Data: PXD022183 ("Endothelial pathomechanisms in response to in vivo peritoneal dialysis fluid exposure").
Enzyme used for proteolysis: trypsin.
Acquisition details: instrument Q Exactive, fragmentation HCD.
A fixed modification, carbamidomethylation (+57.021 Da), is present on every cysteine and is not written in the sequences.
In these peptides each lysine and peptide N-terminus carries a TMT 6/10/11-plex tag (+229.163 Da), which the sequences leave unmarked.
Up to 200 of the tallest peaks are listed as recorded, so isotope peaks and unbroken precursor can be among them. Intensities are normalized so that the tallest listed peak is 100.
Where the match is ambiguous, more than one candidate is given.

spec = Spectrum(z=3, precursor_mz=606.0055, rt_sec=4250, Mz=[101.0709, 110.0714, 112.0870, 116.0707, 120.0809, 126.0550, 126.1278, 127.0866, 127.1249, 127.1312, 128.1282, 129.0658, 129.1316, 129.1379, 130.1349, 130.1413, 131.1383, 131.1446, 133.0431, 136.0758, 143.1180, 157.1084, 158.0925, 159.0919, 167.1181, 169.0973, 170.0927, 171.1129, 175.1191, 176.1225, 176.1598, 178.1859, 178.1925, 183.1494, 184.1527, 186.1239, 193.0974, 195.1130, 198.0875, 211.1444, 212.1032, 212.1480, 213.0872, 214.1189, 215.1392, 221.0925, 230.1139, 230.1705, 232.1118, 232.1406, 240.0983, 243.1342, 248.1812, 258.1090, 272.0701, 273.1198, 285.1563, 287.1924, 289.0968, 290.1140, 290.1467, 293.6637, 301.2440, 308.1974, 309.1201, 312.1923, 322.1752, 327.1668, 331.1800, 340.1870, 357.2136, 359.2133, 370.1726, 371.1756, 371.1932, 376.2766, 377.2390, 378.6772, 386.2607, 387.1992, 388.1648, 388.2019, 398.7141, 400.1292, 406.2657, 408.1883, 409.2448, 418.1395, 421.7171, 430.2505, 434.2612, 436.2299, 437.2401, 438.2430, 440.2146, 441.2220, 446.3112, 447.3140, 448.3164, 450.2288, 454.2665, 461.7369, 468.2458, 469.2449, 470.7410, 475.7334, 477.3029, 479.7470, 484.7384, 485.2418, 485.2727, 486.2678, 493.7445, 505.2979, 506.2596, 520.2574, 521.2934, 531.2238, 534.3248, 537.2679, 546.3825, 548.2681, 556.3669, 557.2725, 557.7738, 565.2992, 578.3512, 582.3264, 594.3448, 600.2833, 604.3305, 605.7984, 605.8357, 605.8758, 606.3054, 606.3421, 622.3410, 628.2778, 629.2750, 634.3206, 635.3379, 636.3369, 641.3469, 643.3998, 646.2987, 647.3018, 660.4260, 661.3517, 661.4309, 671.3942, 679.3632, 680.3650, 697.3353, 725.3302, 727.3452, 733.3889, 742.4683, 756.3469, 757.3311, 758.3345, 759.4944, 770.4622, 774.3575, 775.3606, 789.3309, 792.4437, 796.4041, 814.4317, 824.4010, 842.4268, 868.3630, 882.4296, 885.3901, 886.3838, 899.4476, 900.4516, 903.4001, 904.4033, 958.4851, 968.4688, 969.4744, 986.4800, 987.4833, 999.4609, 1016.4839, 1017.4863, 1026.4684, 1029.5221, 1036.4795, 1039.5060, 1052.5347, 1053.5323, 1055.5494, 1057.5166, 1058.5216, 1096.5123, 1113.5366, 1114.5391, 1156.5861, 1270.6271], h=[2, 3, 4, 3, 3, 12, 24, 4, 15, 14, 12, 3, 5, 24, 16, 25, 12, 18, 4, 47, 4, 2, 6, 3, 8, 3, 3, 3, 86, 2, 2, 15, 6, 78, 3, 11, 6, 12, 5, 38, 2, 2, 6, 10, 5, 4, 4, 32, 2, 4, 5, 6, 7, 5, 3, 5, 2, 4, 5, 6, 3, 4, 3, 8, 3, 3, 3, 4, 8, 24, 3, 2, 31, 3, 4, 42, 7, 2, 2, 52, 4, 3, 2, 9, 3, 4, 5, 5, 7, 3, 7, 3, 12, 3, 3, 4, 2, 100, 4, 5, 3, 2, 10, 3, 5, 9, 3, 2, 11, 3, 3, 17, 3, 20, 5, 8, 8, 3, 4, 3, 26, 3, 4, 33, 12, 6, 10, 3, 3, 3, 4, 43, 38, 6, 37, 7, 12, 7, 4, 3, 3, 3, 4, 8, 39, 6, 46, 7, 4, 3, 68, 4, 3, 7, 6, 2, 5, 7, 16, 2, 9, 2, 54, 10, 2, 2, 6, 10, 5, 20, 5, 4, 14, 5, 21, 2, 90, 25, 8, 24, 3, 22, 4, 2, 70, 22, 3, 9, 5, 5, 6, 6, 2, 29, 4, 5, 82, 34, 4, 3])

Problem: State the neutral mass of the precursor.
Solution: Applying (m/z − 1.00728) × 3 yields 1814.995 Da.

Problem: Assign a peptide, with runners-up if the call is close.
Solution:
1. GFSTGYGSAVNVAK, probability 0.99

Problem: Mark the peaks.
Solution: 447.3140: y_2, 679.3632: b_5, 136.0758: imm Y, 660.4260: y_4, 376.2766: y_1, 230.1705: intact tag, 1057.5166: b_9, 546.3825: y_3, 130.1413: reporter ion, 126.1278: reporter ion, 129.1379: reporter ion, 968.4688: b_8-H2O, 986.4800: b_8, 899.4476: b_7, 842.4268: b_6, 131.1446: reporter ion, 130.1349: reporter ion, 127.1249: reporter ion, 127.1312: reporter ion, 128.1282: reporter ion, 131.1383: reporter ion, 622.3410: b_4, 814.4317: a_6, 759.4944: y_5, 1029.5221: a_9, 643.3998: y_4-NH3, 521.2934: b_3, 958.4851: a_8, 661.3517: b_5-H2O, 434.2612: b_2, 129.1316: reporter ion, 1039.5060: b_9-H2O, 742.4683: y_5-NH3, 604.3305: b_4-H2O, 287.1924: b_1, 448.3164: y_2 iso1, 1058.5216: b_9 iso1, 987.4833: b_8 iso1, 1156.5861: b_10, 661.4309: y_4 iso1, 680.3650: b_5 iso1, 1270.6271: b_11, 406.2657: a_2, 969.4744: b_8-H2O iso1, 120.0809: imm F, 594.3448: a_4, 285.1563: AVN internal, 900.4516: b_7 iso1